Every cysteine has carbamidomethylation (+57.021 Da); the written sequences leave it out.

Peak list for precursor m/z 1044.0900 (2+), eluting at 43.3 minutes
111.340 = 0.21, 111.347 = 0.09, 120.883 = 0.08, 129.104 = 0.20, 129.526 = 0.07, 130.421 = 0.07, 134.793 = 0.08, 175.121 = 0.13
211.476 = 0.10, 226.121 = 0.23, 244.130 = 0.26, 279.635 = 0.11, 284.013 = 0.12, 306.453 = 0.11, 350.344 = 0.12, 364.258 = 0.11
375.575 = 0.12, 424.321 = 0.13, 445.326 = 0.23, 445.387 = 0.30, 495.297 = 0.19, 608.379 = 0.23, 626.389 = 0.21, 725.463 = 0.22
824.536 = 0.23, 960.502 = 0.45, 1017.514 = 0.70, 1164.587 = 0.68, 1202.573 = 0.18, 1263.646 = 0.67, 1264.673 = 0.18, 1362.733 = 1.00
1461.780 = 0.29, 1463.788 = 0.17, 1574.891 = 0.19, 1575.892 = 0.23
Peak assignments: 175.12 -> y1; 244.13 -> int DK; 495.30 -> b4-H2O; 608.38 -> b5-H2O; 626.39 -> b5; 725.46 -> b6; 824.54 -> b7; 960.50 -> y11; 1017.51 -> y12; 1164.59 -> y13; 1263.65 -> y14; 1362.73 -> y15; 1461.78 -> y16; 1574.89 -> y17; 1575.89 -> y17 isotope
ID: [+42.0106]-VDKKLVVVFGGTGAQGGSVAR
Est. probability: 90%
Other possibilities: n/a
Molecular formula: C92H155N27O28
Precursor error: +5.7 ppm
Measured neutral mass: 2086.165 Da

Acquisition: Taxonomy: Homo sapiens. The proteins underwent trypsin digestion. Fragmentation: HCD.